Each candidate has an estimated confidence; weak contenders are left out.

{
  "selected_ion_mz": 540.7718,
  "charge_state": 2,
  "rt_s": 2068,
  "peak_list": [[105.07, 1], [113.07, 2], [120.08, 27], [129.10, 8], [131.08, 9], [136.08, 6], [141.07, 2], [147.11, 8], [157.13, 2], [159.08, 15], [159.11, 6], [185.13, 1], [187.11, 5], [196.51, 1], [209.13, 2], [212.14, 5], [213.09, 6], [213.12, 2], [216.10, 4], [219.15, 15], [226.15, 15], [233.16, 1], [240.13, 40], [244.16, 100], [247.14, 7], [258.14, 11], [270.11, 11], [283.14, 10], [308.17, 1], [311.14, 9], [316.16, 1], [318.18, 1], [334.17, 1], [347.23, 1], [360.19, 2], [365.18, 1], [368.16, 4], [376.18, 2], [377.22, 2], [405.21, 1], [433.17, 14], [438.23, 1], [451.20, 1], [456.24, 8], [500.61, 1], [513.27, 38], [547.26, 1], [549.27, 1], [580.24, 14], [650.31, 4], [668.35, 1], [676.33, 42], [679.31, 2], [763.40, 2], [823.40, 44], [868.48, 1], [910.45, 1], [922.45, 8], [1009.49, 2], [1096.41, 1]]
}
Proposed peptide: ASVFYGPDPK (high)
PTMs: none | Intensity explained: 87% | Cleavages seen: 8 of 9 | Source protein: Inactive serine protease 54 (PRSS54, Q6PEW0) | Location: 35-44 | Protein's organism: Homo sapiens | Neutral mass: 1079.529 Da
Labelled peaks: 120.08: imm F; 129.10: y1-H2O; 131.08: a2; 136.08: imm Y; 141.07: b2-H2O; 147.11: y1; 159.08: b2; 159.11: internal SV-CO; 187.11: internal SV; 213.09: internal PD; 219.15: internal VF-CO; 226.15: y2-H2O; 240.13: b3-H2O; 244.16: y2; 247.14: internal VF; 258.14: b3; 270.11: internal GPD; 283.14: internal FY-CO; 311.14: internal FY; 316.16: internal SVF-H2O; 334.17: internal SVF; 368.16: internal FYG; 377.22: a4; 405.21: b4; 433.17: internal YGPD; 438.23: y4-H2O; 456.24: y4; 513.27: y5; 676.33: y6; 823.40: y7; 1009.49: y9

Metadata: Species: Homo sapiens. Sample details: material: ejaculated spermatozoa. The digestion used trypsin. Fragmentation | HCD.